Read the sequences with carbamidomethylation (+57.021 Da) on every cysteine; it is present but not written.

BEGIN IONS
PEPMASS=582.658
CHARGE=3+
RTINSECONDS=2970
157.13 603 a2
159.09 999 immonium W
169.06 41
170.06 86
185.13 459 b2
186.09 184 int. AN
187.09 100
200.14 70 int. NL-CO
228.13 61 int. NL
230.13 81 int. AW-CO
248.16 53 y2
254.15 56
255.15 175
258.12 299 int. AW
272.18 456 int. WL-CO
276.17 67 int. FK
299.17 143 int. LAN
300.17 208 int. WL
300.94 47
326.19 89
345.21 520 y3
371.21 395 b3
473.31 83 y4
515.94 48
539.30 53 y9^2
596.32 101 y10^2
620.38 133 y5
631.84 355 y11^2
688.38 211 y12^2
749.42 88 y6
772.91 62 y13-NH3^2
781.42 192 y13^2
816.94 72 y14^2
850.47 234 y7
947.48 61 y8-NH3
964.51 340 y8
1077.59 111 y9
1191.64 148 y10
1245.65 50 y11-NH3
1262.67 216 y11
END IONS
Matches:
- IAWLANLNTEFKPTK (high, 99%)
Mods: none | Elemental formula: C82H128N20O22 | Calculated monoisotopic mass: 1744.9512 Da | Backbone bonds with an ion: 13 of 14 | Neutral mass: 1744.952 Da

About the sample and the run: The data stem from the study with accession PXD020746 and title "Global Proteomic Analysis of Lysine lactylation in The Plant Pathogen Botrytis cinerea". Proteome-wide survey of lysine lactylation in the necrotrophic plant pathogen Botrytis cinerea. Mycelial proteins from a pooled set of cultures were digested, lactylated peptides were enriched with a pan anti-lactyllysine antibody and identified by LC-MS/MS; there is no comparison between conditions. The sample: organism: Botrytis cinerea; strain: B05.10; material: mycelium; genotype: wild type; medium: YEPD; extract: anti-lactyllysine enriched tryptic peptides. Digestion protease: trypsin. Instrument = Q Exactive HF; fragmentation = HCD.